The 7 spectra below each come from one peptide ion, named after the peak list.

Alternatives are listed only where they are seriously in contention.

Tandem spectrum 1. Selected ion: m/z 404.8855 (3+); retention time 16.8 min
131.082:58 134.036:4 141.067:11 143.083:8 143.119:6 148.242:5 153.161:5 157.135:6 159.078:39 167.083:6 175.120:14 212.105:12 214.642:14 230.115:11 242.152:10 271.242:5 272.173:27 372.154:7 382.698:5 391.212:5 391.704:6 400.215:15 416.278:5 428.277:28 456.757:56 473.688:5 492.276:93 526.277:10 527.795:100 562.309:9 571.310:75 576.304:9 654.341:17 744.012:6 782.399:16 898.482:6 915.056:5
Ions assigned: 175.12: y(1), 272.17: y(2), 428.28: y(3), 214.64: y(3)^2+, 400.22: y(6)^2+, 456.76: y(7)^2+, 492.28: y(8)^2+, 527.80: y(9)^2+, 571.31: y(10)^2+, 159.08: b(2), 230.12: b(3), 526.28: y(4)-17, 654.34: y(5)-17, 782.40: y(6)-17, 391.21: y(6)-18^2+, 391.70: y(6)-17^2+, 562.31: y(10)-18^2+, 141.07: b(2)-18, 212.11: b(3)-18, 131.08: a(2), 143.08: int. AA, 242.15: int. LQ, 372.15: int. QQD
Matches:
* ASAALQQDRPR [0.99]
Mods: none
Formula: C49H85N19O17
Mass error: -2.0 ppm
Share of listed intensity explained: 89%
Bonds covered: 8 of 10
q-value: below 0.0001
Order not shown by the fragments: Q6-D8

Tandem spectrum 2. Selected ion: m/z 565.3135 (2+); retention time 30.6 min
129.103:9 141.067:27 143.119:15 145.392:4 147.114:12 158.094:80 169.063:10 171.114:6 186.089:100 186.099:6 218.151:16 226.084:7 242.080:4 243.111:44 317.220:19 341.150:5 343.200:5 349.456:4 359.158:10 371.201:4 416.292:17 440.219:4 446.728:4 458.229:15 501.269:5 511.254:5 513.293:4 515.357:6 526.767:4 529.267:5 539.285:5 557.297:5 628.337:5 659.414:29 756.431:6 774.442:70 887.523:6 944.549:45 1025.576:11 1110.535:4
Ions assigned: 147.11: y(1), 218.15: y(2), 317.22: y(3), 416.29: y(4), 515.36: y(5), 659.41: y(7), 774.44: y(8), 887.52: y(9), 944.55: y(10), 186.09: b(2), 243.11: b(3), 129.10: y(1)-18, 756.43: y(8)-18, 169.06: b(2)-17, 226.08: b(3)-17, 158.09: a(2), 143.12: int. GI-28, 171.11: int. GI, 343.20: int. GSVV, 359.16: int. DGSV
Matches:
* NAGIDGSVVVAK [0.99]
Mods: none
Formula: C48H84N14O17
Mass error: -1.3 ppm
Share of listed intensity explained: 80%
Bonds covered: 9 of 11
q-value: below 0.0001
Order not shown by the fragments: N1-A2, G6-S7

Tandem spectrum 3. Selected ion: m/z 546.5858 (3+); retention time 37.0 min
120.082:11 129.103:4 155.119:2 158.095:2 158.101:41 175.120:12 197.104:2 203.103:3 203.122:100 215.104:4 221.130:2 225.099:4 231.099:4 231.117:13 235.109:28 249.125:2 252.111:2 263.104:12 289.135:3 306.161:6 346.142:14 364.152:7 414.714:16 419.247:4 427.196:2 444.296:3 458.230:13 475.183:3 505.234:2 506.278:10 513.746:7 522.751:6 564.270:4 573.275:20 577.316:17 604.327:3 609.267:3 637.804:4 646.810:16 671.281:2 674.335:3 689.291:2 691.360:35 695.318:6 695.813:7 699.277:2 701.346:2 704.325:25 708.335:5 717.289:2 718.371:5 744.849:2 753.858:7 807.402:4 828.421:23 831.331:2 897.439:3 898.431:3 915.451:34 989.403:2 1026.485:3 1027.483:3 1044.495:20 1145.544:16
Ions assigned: 175.12: y(1), 306.16: y(2), 419.25: y(3), 506.28: y(4), 577.32: y(5), 691.36: y(6), 828.42: y(7), 414.71: y(7)^2+, 915.45: y(8), 458.23: y(8)^2+, 1044.50: y(9), 522.75: y(9)^2+, 1145.54: y(10), 573.28: y(10)^2+, 646.81: y(11)^2+, 704.33: y(12)^2+, 753.86: y(13)^2+, 231.12: b(2), 346.14: b(3), 158.10: y(1)-17, 289.14: y(2)-17, 674.34: y(6)-17, 897.44: y(8)-18, 898.43: y(8)-17, 1026.49: y(9)-18, 513.75: y(9)-18^2+, 564.27: y(10)-18^2+, 637.80: y(11)-18^2+, 695.32: y(12)-18^2+, 695.81: y(12)-17^2+, 744.85: y(13)-18^2+, 203.12: a(2), 197.10: int. SH-28, 203.10: int. TE-28, 215.10: int. VD, 221.13: int. FT-28, 225.10: int. SH, 231.10: int. TE, 235.11: int. DF-28, 249.13: int. FT, 252.11: int. HN, 263.10: int. DF, 364.15: int. DFT, 120.08: immonium F, 1027.48: y(9)-18 13C
Matches:
* MVDFTESHNASIMR [0.99]
Mods: none
Formula: C68H108N20O23S2
Mass error: +1.1 ppm
Share of listed intensity explained: 86%
Bonds covered: 13 of 13
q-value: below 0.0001
Order not shown by the fragments: none

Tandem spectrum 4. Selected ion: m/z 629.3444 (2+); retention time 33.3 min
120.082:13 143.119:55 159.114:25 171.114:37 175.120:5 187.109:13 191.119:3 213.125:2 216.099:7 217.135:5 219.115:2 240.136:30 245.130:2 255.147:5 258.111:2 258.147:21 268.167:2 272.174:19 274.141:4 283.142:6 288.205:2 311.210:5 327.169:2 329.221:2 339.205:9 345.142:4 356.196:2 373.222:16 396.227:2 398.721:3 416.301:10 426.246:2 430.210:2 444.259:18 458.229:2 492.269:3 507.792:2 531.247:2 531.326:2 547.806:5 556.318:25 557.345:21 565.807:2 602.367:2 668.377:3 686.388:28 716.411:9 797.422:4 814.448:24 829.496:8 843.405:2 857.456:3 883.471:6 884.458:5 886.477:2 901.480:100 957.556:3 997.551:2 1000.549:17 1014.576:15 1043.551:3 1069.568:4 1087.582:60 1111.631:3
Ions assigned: 175.12: y(1), 272.17: y(2), 373.22: y(3), 444.26: y(4), 557.35: y(5), 686.39: y(6), 814.45: y(7), 901.48: y(8), 1000.55: y(9), 1087.58: y(10), 171.11: b(2), 258.15: b(3), 255.15: y(2)-17, 356.20: y(3)-17, 426.25: y(4)-18, 668.38: y(6)-18, 797.42: y(7)-17, 398.72: y(7)-18^2+, 883.47: y(8)-18, 884.46: y(8)-17, 492.27: y(9)-17^2+, 1069.57: y(10)-18, 240.14: b(3)-18, 339.21: b(4)-18, 143.12: a(2), 159.11: int. VS-28, 187.11: int. VS, 216.10: int. SQ, 258.11: int. QE, 274.14: int. SVS, 345.14: int. SQE, 458.23: int. SQEL
Matches:
* AVSVSQELATPR [0.99]
Mods: none
Formula: C53H92N16O19
Mass error: +1.4 ppm
Share of listed intensity explained: 78%
Bonds covered: 10 of 11
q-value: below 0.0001
Order not shown by the fragments: A1-V2

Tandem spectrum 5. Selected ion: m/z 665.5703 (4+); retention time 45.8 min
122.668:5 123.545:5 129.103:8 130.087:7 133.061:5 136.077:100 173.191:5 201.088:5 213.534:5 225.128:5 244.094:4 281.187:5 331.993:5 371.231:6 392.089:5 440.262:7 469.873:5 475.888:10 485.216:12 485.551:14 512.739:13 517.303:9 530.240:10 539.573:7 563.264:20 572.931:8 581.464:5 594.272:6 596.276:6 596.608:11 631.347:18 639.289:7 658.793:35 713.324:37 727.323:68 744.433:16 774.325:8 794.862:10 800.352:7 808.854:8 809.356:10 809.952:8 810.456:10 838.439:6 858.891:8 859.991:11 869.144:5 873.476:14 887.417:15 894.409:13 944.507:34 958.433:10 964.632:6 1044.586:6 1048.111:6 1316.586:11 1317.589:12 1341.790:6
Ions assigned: 517.30: y(4), 631.35: y(5), 744.43: y(6), 873.48: y(7), 944.51: y(8), 774.33: b(6), 887.42: b(7), 512.74: b(8)^2+, 594.27: b(9)^2+, 1316.59: b(10), 658.79: b(10)^2+, 727.32: b(11)^2+, 485.22: b(11)^3+, 808.85: b(12)^2+, 539.57: b(12)^3+, 596.28: b(14)^3+, 958.43: b(15)^2+, 639.29: b(15)^3+, 129.10: y(1)-18, 130.09: y(1)-17, 371.23: y(3)-17, 201.09: int. AE, 244.09: int. DQ, 136.08: immonium Y, 485.55: b(11)^3+ 13C, 596.61: b(14)^3+ 13C, 809.36: b(12)^2+ 13C, 1317.59: b(10) 13C
Matches:
* ERDQMNLHYEHYVAELNEQLK [0.99]
Mods: none
Formula: C115H175N33O38S
Mass error: +0.9 ppm
Share of listed intensity explained: 65%
Bonds covered: 12 of 20
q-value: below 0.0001
Order not shown by the fragments: E1-N6, E18-K21

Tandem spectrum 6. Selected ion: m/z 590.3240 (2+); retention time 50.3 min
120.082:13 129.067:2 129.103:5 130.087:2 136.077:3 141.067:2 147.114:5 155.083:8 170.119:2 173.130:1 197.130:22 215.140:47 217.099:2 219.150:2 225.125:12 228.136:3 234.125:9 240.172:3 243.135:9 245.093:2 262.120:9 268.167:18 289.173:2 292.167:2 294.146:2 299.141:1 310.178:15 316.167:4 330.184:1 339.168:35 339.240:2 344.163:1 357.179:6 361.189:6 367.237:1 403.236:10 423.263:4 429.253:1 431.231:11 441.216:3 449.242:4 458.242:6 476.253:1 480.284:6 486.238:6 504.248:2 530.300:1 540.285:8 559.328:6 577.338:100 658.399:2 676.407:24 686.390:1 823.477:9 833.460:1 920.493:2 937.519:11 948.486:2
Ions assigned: 147.11: y(1), 310.18: y(2), 423.26: y(3), 480.28: y(4), 577.34: y(5), 289.17: y(5)^2+, 676.41: y(6), 823.48: y(7), 937.52: y(8), 243.14: b(2), 357.18: b(3), 504.25: b(4), 129.10: y(1)-18, 130.09: y(1)-17, 292.17: y(2)-18, 920.49: y(8)-17, 225.13: b(2)-18, 339.17: b(3)-18, 486.24: b(4)-18, 215.14: a(2), 476.25: a(4), 155.08: int. PG, 197.13: int. VP, 228.14: int. LN, 234.13: int. NF-28, 262.12: int. NF, 268.17: int. PGL, 361.19: int. NFV, 367.24: int. VPGL, 431.23: int. PGLY, 458.24: int. NFVP, 120.08: immonium F, 136.08: immonium Y
Matches:
* ELNFVPGLYK [0.99]
Mods: none
Formula: C57H86N12O15
Mass error: -0.1 ppm
Share of listed intensity explained: 86%
Bonds covered: 8 of 9
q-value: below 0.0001
Order not shown by the fragments: E1-L2

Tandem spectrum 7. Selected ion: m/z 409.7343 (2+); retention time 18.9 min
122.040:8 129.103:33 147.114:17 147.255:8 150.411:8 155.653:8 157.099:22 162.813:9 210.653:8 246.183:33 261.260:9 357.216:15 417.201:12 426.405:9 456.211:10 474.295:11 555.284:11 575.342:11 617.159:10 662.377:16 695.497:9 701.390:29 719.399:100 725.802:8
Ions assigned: 147.11: y(1), 246.18: y(2), 474.30: y(4), 575.34: y(5), 662.38: y(6), 719.40: y(7), 157.10: b(2), 357.22: y(3)-18, 701.39: y(7)-18, 555.28: b(6)-18, 129.10: a(2), 417.20: int. STVE
Matches:
* VGSTVEVK [0.99]
Mods: none
Formula: C35H63N9O13
Mass error: -0.6 ppm
Share of listed intensity explained: 75%
Bonds covered: 6 of 7
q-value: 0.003
Order not shown by the fragments: V5-E6

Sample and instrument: The sample was obtained from Trichoplusia ni. Conditions of this sample: strain: High Five cells; material: purified recombinant human UBR4/KCMF1/CALM1 complex with copurified insect proteins; extract: HisTrap affinity and size-exclusion purification. Digestion of the proteins employed trypsin. Instrument: Orbitrap Exploris 480, HCD.